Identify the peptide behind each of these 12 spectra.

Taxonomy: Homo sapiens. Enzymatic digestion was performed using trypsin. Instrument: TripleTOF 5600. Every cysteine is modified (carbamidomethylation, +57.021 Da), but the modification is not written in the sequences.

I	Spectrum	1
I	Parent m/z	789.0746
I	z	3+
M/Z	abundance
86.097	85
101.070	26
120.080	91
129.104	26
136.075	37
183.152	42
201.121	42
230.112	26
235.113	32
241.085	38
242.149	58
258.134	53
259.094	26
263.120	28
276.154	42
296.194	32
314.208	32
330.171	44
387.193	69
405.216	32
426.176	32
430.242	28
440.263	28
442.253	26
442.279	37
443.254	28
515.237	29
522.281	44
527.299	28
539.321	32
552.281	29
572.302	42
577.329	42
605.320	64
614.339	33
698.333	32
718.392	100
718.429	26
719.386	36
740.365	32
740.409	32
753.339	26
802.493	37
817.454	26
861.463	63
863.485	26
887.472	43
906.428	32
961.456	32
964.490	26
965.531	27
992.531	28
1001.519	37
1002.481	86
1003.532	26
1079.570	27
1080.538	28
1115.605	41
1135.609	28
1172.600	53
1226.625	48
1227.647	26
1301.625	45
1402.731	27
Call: LSIQPLTQEEFDFVLSLEEK, 0.90
Mass error: -3.4 ppm | Matched intensity: 32% | Neutral mass: 2364.202 Da
Fragment ions: 86.097 (imm L/I), 101.070 (imm Q), 120.080 (imm F), 201.121 (b(2)), 276.154 (y(2)), 296.194 (b(3)-18), 314.208 (b(3)), 387.193 (y(3)-18), 539.321 (b(5)), 605.320 (y(5)), 698.333 (int PLTQEE), 718.392 (y(6)), 817.454 (y(7)), 863.485 (b(8)-18), 992.531 (b(9)-18), 1079.570 (y(9)), 1226.625 (y(10))

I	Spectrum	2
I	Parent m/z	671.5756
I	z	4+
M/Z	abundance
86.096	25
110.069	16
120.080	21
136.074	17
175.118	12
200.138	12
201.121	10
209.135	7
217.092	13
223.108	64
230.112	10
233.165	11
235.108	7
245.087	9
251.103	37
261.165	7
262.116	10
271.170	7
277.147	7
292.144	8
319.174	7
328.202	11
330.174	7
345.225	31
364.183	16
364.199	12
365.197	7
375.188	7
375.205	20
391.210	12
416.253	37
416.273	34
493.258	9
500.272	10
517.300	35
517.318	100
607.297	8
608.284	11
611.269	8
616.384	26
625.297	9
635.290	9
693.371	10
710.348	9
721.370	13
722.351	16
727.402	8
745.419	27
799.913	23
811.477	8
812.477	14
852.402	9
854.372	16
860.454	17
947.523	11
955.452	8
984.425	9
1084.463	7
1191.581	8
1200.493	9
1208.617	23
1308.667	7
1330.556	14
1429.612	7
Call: SYLFNIMDTPGHVNFSDEVTAGLR, 0.90
Mass error: -0.6 ppm | Matched intensity: 53% | Neutral mass: 2682.273 Da
Fragment ions: 86.096 (imm L/I), 110.069 (imm H), 120.080 (imm F), 136.074 (imm Y), 175.118 (y(1)), 223.108 (a(2)), 230.112 (int TAG), 235.108 (int FS), 251.103 (b(2)), 328.202 (y(3)-17), 345.225 (y(3)), 364.183 (b(3)), 375.205 (int LFN), 391.210 (int PGHV), 517.318 (y(5)), 607.297 (b(5)-18), 616.384 (y(6)), 625.297 (b(5)), 727.402 (y(7)-18), 745.419 (y(7)), 799.913 (y(15)^2), 852.402 (b(7)-17), 860.454 (y(8)), 1191.581 (y(11)-17)

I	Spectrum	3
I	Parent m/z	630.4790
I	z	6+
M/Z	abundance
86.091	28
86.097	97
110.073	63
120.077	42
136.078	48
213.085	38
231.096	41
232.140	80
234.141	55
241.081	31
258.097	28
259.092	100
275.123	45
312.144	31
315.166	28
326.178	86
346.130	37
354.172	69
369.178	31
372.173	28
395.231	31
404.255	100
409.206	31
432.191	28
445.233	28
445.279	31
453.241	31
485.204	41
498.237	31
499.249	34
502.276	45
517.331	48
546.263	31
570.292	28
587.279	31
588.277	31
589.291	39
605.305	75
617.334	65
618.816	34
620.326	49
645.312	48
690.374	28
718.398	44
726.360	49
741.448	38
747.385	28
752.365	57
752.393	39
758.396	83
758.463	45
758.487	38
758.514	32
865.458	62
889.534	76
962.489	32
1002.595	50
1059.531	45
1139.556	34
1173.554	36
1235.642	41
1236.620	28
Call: HHPLHDFILELYQTGSTEPVEVPPELCHGIQGK, 0.90
Mass error: -8.4 ppm | Matched intensity: 25% | Neutral mass: 3776.830 Da
Fragment ions: 86.097 (imm L/I), 110.073 (imm H), 136.078 (imm Y), 275.123 (b(2)), 315.166 (y(3)-17), 354.172 (b(3)-18), 369.178 (b(6)^2), 372.173 (b(3)), 445.279 (y(4)), 499.249 (b(8)^2), 620.326 (b(10)^2), 758.396 (b(12)^2), 1059.531 (y(20)-17^2), 1235.642 (y(11))

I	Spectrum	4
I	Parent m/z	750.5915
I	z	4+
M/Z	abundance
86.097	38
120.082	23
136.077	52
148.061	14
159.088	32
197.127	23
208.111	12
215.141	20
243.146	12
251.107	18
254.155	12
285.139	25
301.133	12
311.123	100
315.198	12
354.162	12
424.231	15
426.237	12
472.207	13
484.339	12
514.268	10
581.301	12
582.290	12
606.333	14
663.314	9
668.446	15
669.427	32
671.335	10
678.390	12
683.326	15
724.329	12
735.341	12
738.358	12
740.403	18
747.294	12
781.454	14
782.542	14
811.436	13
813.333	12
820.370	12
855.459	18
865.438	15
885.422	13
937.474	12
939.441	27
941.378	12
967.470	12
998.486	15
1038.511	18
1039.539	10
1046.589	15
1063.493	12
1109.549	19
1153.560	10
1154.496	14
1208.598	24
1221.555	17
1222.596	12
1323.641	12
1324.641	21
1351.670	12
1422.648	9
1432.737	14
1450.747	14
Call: EIGLWFHPEELVDYTSCAQNWIYE, 0.90
Mass error: -3.8 ppm | Matched intensity: 33% | Neutral mass: 2998.337 Da
Fragment ions: 86.097 (imm L/I), 120.082 (imm F), 136.077 (imm Y), 148.061 (y(1)), 215.141 (a(2)), 311.123 (y(2)), 581.301 (b(5)-18), 683.326 (int PEELVD), 724.329 (y(5)), 865.438 (b(7)-18), 1109.549 (b(9)), 1351.670 (b(11)), 1432.737 (b(12)-18), 1450.747 (b(12))

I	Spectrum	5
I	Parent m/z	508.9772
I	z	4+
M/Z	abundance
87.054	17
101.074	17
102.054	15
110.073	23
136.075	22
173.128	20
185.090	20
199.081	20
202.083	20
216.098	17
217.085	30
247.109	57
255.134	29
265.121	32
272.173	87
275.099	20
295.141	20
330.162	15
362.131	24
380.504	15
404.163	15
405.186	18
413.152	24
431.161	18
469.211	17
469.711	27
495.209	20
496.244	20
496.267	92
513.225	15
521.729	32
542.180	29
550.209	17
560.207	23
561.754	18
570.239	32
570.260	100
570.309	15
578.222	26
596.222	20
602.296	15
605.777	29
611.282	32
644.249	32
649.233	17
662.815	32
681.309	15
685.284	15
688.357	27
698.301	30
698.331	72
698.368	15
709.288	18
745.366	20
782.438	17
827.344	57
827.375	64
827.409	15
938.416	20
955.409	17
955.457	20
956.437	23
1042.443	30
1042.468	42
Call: EYSSELNAPSQESDSHPR, 0.99
Mass error: +1.3 ppm | Matched intensity: 48% | Neutral mass: 2031.880 Da
Fragment ions: 87.054 (imm N), 102.054 (a(1)), 110.073 (imm H), 136.075 (imm Y), 185.090 (int PS), 216.098 (int SQ), 265.121 (a(2)), 272.173 (y(2)), 275.099 (b(2)-18), 362.131 (b(3)-18), 380.504 (y(10)^3), 405.186 (y(7)-18^2), 469.211 (y(8)-18^2), 496.267 (y(4)), 513.225 (y(9)-17^2), 521.729 (y(9)^2), 561.754 (y(10)-17^2), 570.260 (y(10)^2), 596.222 (b(5)), 605.777 (y(11)^2), 611.282 (y(5)), 698.331 (y(6)), 827.375 (y(7)), 955.409 (y(8)), 1042.443 (y(9))

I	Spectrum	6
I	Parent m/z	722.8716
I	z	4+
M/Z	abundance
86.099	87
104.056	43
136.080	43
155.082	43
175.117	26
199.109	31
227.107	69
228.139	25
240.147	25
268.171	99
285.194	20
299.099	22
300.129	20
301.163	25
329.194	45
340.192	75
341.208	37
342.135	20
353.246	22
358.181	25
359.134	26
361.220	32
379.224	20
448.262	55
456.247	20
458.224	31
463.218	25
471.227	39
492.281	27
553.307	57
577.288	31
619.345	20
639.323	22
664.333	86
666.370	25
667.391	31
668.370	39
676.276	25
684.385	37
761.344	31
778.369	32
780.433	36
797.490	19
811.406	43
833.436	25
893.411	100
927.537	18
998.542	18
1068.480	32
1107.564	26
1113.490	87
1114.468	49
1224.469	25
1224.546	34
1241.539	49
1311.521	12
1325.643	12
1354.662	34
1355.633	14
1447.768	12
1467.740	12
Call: ETLNLLLPEIMPGLIQGYDNSESSVR, 0.90
Mass error: -2.2 ppm | Matched intensity: 37% | Neutral mass: 2887.457 Da
Fragment ions: 86.099 (imm L/I), 175.117 (y(1)), 361.220 (y(3)), 458.224 (b(4)), 471.227 (int PEIM), 553.307 (b(5)-18), 577.288 (y(5)), 664.333 (y(6)), 666.370 (b(6)-18), 684.385 (b(6)), 761.344 (y(7)-17), 778.369 (y(7)), 797.490 (b(7)), 811.406 (y(15)^2), 893.411 (y(8)), 1113.490 (y(10)), 1241.539 (y(11))

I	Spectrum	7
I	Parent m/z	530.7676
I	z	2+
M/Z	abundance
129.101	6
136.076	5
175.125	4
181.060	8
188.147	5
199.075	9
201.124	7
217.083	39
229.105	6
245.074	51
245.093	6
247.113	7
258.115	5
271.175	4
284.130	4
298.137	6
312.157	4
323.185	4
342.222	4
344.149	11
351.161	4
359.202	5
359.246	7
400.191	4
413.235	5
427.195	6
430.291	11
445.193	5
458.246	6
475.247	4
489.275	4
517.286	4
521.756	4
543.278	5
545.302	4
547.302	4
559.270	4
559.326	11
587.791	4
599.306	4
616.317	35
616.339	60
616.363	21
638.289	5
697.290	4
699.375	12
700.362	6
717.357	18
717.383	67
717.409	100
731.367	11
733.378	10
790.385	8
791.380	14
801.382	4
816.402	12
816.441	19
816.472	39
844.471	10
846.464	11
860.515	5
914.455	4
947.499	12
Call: DEVTGEAALR, 0.99
Mass error: +0.9 ppm | Matched intensity: 43% | Neutral mass: 1059.521 Da
Fragment ions: 201.124 (int VT), 217.083 (a(2)), 245.074 (b(2)), 271.175 (y(2)-17), 342.222 (y(3)-17), 344.149 (b(3)), 359.202 (y(7)^2), 359.246 (y(3)), 427.195 (b(4)-18), 445.193 (b(4)), 521.756 (parent-18^2), 559.326 (y(5)), 599.306 (y(6)-17), 616.339 (y(6)), 699.375 (y(7)-18), 700.362 (y(7)-17), 717.383 (y(7)), 816.472 (y(8))

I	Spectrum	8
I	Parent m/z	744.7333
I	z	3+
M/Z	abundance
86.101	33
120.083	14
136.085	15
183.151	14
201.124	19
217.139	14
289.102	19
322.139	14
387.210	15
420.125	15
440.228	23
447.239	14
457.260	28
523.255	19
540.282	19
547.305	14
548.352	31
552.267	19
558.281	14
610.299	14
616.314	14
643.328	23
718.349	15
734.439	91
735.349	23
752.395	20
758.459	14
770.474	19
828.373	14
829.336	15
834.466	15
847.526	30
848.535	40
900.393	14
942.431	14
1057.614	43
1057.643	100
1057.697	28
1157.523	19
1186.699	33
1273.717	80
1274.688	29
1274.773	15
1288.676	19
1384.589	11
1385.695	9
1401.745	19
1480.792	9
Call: QGSLATCQLSEPLLWFILR, 0.90
Mass error: +0.4 ppm | Matched intensity: 45% | Neutral mass: 2231.178 Da
Fragment ions: 120.083 (imm F), 201.124 (int SL), 447.239 (int LWF), 540.282 (b(6)-18), 548.352 (y(4)), 558.281 (b(6)), 734.439 (y(5)), 828.373 (b(8)-18), 829.336 (b(8)-17), 847.526 (y(6)), 942.431 (b(9)-17), 1057.643 (y(8)), 1157.523 (b(11)-18), 1186.699 (y(9)), 1273.717 (y(10)), 1385.695 (b(13))

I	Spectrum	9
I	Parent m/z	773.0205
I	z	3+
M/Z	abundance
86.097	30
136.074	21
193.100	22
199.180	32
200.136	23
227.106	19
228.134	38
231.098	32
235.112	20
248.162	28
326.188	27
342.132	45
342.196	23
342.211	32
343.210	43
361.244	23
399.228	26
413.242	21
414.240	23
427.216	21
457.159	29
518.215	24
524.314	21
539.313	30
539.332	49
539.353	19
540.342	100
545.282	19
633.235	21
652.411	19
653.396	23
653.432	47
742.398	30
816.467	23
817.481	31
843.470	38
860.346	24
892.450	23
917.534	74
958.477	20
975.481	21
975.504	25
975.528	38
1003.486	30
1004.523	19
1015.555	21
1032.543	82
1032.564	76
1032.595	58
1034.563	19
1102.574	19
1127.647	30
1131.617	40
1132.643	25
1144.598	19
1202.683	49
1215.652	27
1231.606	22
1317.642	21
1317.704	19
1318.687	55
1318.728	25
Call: NISCAAQDPEDLCTFAYITK, 0.90
Mass error: -0.2 ppm | Matched intensity: 15% | Neutral mass: 2316.040 Da
Fragment ions: 86.097 (imm L/I), 136.074 (imm Y), 200.136 (a(2)), 228.134 (b(2)), 248.162 (y(2)), 361.244 (y(3)), 524.314 (y(4)), 843.470 (y(7)), 860.346 (b(8)), 1003.486 (y(8)), 1231.606 (y(10))

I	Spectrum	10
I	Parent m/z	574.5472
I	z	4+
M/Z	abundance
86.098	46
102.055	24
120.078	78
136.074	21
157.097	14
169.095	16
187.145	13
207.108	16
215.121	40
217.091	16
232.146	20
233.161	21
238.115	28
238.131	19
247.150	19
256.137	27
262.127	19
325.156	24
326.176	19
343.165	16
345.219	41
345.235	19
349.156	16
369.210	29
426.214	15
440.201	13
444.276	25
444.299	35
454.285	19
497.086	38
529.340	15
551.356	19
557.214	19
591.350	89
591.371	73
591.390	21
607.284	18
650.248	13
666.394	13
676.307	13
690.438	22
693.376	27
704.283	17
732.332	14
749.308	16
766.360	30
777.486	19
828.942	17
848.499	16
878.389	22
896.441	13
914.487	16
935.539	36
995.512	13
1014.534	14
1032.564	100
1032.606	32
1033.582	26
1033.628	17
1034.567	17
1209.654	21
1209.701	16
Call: GGFSFGNVEPASLPSASVFVLGR, 0.90
Mass error: -4.3 ppm | Matched intensity: 37% | Neutral mass: 2294.160 Da
Fragment ions: 86.098 (imm L/I), 102.055 (imm E), 120.078 (imm F), 232.146 (y(2)), 262.127 (b(3)), 325.156 (int NVE-18), 326.176 (int VEP), 343.165 (int NVE), 345.219 (y(3)), 349.156 (b(4)), 444.299 (y(4)), 591.371 (y(5)), 650.248 (b(7)-17), 690.438 (y(6)), 766.360 (b(8)), 848.499 (y(8)), 878.389 (b(9)-17), 935.539 (y(9)), 1032.606 (y(10))

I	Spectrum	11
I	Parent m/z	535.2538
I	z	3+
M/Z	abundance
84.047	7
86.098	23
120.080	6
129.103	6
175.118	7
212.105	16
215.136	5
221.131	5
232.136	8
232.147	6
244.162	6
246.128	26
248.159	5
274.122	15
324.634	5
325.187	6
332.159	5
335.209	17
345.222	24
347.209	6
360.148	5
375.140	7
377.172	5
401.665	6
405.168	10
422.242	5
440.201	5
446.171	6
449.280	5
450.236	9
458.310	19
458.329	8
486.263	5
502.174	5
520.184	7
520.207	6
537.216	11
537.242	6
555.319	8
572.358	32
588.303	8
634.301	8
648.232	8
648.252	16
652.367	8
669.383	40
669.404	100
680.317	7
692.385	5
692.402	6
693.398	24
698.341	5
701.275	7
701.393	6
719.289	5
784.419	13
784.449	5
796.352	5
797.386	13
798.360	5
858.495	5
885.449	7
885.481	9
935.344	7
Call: CLMDQATDPNILGR, 0.99
Mass error: -6.1 ppm | Matched intensity: 58% | Neutral mass: 1602.740 Da
Fragment ions: 86.098 (imm L/I), 175.118 (y(1)), 212.105 (int PN), 232.136 (y(2)), 246.128 (a(2)), 274.122 (b(2)), 325.187 (int PNI), 335.209 (y(6)^2), 345.222 (y(3)), 377.172 (a(3)), 405.168 (b(3)), 446.171 (int MDQA), 458.310 (y(4)), 502.174 (b(4)-18), 520.184 (b(4)), 555.319 (y(5)-17), 572.358 (y(5)), 648.252 (b(5)), 652.367 (y(6)-17), 669.404 (y(6)), 701.275 (b(6)-18), 719.289 (b(6)), 784.419 (y(7)), 885.481 (y(8)), 935.344 (b(8))

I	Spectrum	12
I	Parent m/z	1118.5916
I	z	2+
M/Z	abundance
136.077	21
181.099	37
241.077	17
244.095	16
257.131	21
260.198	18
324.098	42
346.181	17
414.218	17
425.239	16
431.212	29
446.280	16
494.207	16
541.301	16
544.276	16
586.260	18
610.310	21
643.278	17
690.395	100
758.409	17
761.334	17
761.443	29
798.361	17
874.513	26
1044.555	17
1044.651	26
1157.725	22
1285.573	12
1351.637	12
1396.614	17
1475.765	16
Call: YCIGLNETQLGIIAPFWLK, 0.90
Mass error: -3.4 ppm | Matched intensity: 50% | Neutral mass: 2235.169 Da
Fragment ions: 136.077 (imm Y), 244.095 (int NE), 260.198 (y(2)), 324.098 (b(2)), 431.212 (int PFW), 446.280 (y(3)), 494.207 (b(4)), 690.395 (y(5)), 761.443 (y(6)), 874.513 (y(7)), 1157.725 (y(10)), 1475.765 (b(13))